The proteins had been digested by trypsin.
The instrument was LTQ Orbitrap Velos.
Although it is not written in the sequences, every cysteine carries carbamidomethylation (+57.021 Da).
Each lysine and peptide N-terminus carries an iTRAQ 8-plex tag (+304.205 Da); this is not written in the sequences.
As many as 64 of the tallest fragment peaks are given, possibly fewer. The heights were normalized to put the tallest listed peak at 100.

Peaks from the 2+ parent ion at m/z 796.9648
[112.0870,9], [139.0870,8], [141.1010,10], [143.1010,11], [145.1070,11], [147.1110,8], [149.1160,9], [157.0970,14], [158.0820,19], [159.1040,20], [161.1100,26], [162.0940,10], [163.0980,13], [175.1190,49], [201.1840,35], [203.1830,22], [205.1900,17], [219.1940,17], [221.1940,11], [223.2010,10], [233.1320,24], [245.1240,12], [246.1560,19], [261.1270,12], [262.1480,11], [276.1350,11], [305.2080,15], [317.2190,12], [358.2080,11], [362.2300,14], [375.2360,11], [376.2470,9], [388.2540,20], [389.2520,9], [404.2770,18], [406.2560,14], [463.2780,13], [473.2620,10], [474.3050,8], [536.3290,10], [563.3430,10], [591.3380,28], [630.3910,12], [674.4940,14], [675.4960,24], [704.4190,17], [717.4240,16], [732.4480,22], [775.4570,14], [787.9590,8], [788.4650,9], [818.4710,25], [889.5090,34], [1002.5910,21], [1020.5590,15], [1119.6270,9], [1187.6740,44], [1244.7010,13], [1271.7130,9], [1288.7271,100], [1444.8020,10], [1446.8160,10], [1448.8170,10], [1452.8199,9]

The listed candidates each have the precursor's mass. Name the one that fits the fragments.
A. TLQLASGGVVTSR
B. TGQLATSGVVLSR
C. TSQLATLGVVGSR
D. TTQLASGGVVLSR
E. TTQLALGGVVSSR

Selected: B, TGQLATSGVVLSR. Matches (b and y ions) = 4 for A, 17 for B, 5 for C, 9 for D and 4 for E.

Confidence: very strong
Fragment ions:
Imm-R-NH3	112.09
y1	175.12
y2-NH3	245.12
y2	262.15
y3-NH3	358.21
y3	375.24
b1	406.26
b2	463.28
y4	474.31
a3	563.34
b3	591.34
y6	630.39
b4	704.42
y7	717.42
b5	775.46
p-H2O²⁺	787.96
p-H2O²⁺ iso1	788.47
y8	818.47
y9	889.51
y10	1002.59
b8	1020.56
b9	1119.63
y12	1187.67